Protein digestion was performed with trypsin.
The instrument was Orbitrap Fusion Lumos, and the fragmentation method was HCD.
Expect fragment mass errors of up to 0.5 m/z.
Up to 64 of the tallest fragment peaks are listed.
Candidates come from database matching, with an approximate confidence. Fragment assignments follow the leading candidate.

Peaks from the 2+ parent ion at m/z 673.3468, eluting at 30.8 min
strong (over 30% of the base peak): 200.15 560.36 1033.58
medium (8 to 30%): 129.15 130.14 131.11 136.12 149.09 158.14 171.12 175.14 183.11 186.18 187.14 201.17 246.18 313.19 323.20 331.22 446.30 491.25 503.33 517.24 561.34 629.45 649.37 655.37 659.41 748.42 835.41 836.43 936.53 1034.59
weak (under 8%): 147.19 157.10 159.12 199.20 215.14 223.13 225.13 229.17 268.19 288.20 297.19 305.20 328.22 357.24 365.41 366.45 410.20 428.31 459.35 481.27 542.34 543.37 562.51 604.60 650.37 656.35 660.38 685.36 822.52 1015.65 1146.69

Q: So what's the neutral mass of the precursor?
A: Take the m/z, subtract 1.00728, multiply what remains by 2, and you get 1344.679 Da.

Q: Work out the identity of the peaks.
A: 147.19 y1+ | 331.22 y3+ | 491.25 y4+ | 649.37 y6+ | 748.42 y7+ | 835.41 y8+ | 936.53 y9+ | 1033.58 y10+ | 517.24 y10++ | 1146.69 y11+ | 200.15 b2+ | 313.19 b3+ | 410.20 b4+ | 129.15 y1-H2O+ | 183.11 b2-NH3+ | 650.37 y6+ isotope | 836.43 y8+ isotope | 1034.59 y10+ isotope

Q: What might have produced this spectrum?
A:
1. AQIPTSVGTC[Carbamidomethyl]PSK (0.99)